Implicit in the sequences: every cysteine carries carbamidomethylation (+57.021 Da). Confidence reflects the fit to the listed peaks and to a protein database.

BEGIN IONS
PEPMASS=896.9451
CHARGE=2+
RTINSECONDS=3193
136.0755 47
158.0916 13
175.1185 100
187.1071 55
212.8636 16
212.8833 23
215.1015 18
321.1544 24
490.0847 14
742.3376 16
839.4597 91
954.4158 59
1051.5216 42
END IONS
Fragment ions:
175.12	y1
839.46	y7
1051.52	y9
215.10	b2
742.34	b6
954.42	b8
158.09	y1-NH3
321.15	y2-NH3
187.11	a2
136.08	imm(Y)
Call: DVQQDRPDSTLSLYR, probability 90%
Mods: none
Formula: C75H121N23O28
Calculated monoisotopic mass: 1791.8751 Da
Backbone bonds with an ion: 4 of 14

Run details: Sample species: Microbacterium sp. LEw-1055. The sample: strain: Viu22. Proteolytic enzyme: trypsin. Instrument: Q Exactive HF.